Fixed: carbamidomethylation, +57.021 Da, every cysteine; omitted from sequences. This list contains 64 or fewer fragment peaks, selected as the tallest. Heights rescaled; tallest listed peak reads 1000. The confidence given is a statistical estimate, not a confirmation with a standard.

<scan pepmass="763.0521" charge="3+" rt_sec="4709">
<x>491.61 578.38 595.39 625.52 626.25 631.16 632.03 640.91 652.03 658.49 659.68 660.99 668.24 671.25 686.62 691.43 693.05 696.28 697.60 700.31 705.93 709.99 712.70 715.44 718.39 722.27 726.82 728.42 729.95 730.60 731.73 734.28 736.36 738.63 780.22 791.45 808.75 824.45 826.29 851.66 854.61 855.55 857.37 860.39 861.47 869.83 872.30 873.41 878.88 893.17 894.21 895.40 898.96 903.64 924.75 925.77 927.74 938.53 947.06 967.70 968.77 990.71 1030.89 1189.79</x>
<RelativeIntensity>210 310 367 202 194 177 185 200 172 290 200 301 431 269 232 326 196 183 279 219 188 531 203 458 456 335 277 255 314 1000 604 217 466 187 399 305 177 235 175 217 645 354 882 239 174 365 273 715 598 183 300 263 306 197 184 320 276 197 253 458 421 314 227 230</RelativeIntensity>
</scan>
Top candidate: SGYSHSETSLSAIIYLSTKDK, probability 0.90
PTMs: none
Backbone bonds with an ion: 9 of 20
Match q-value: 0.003
Measured neutral mass: 2286.134 Da
Explained peaks:
y5: 578.38
y17³⁺: 632.03
b13-H2O²⁺: 652.03
b13²⁺ or y18³⁺: 660.99
y6: 691.43
y19³⁺: 715.44
y7: 854.61
y16²⁺: 878.88
b17²⁺: 898.96
y17²⁺: 947.06
y8: 967.70
y18²⁺: 990.71

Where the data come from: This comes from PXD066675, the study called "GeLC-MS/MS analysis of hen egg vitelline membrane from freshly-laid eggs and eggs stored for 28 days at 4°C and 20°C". Sample from Gallus gallus. Experimental condition: strain: Lohmann Tradition laying hens; material: egg vitelline membrane; time: 28 days storage; treatment: storage at 4 °C. Digestion protease: trypsin. Instrument = LTQ Orbitrap Velos. Fragment masses are of low resolution, good to about 0.5 m/z.